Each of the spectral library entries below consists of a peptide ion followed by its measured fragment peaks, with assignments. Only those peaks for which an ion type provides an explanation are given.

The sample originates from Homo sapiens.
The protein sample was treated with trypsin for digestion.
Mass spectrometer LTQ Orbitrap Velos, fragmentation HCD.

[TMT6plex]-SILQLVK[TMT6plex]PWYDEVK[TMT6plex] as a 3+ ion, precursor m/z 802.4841
[101.071,6] [Imm-Q]
[136.076,7] [Imm-Y]
[159.092,4] [Imm-W]
[230.170,100] [tag ion]
[289.207,5] [a1]
[317.202,23] [b1]
[355.234,3] [internal ILQ]
[376.276,23] [y1]
[402.291,11] [a2]
[430.286,24] [b2]
[475.344,9] [y2]
[543.370,18] [b3]
[562.230,3] [internal PWYD]
[586.377,3] [y3-18]
[604.386,10] [y3]
[620.924,8] [b7(2+)]
[643.434,5] [a4]
[671.429,32] [b4]
[719.414,7] [y4]
[756.519,4] [a5]
[784.513,24] [b5]
[882.477,10] [y5]
[883.581,9] [b6]
[1068.555,3] [y6]
[1165.609,18] [y7]
ID confidence: very strong

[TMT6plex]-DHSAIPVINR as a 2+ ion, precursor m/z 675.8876
[110.071,79] [Imm-H]
[175.119,16] [y1]
[230.170,100] [tag ion]
[272.135,8] [y2-17]
[345.197,22] [b1]
[385.219,5] [y3-17]
[409.219,4] [internal HSAI]
[454.261,6] [a2]
[482.256,8] [b2]
[569.288,12] [b3]
[581.341,8] [y5-17]
[598.367,12] [y5]
[612.330,5] [a4]
[640.325,24] [b4]
[753.409,18] [b5]
[782.488,5] [y7]
[869.520,7] [y8]
[1006.578,19] [y9]
ID confidence: very strong

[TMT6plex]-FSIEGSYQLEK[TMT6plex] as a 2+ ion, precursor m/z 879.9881
[101.071,4] [Imm-Q]
[120.081,5] [Imm-F]
[136.076,13] [Imm-Y]
[230.170,100] [tag ion]
[349.244,15] [a1]
[376.276,27] [y1]
[377.239,21] [b1]
[436.276,7] [a2]
[446.260,3] [b2-18]
[464.271,37] [b2]
[505.318,13] [y2]
[549.360,9] [a3]
[577.354,8] [b3]
[618.402,11] [y3]
[678.403,4] [a4]
[706.397,14] [b4]
[729.433,2] [y4-17]
[746.461,5] [y4]
[763.419,9] [b5]
[822.456,8] [a6]
[832.439,3] [b6-18]
[850.451,12] [b6]
[909.525,3] [y5]
[985.519,8] [a7]
[1013.515,6] [b7]
[1053.577,4] [y7]
[1113.575,3] [a8]
[1141.573,6] [b8]
[1254.656,2] [b9]
ID confidence: very strong